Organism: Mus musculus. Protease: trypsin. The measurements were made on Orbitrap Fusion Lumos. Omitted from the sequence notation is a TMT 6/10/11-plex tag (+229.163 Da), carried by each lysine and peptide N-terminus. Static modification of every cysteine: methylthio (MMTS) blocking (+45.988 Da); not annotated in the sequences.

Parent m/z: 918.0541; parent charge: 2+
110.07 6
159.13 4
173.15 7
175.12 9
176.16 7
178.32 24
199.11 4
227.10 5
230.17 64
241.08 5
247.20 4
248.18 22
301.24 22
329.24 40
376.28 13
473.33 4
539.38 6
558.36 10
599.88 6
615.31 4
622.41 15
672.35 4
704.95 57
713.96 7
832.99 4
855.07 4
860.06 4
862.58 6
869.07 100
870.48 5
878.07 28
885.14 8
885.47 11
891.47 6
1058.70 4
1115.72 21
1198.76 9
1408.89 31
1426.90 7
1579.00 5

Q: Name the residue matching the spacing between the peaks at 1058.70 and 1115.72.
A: Gap of 57.02 observed, consistent with residue mass 57.02 for glycine (G).

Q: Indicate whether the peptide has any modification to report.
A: Yes, this peptide has phosphorylation on T4.

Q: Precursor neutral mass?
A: 1834.094 Da, obtained as 2 × (m/z − 1.00728).

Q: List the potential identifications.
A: {"VPLT[Phospho]GPVKEK": 0.99}

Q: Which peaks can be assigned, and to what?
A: {"869.07": "prec-H3PO4(2+)", "230.17": "intact tag", "704.95": "y9-H3PO4(2+)", "329.24": "b1", "1408.89": "y9-H3PO4", "301.24": "a1", "1115.72": "y6", "622.41": "b4-H3PO4", "376.28": "y1", "558.36": "y6(2+)", "1198.76": "y7-H3PO4", "862.58": "y3", "599.88": "y7-H3PO4(2+)", "539.38": "b3", "1058.70": "y5"}

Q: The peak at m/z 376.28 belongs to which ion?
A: The signal at m/z 376.28 corresponds to y1, namely the last residue (K), charge 1+.

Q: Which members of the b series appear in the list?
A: b1 and b3.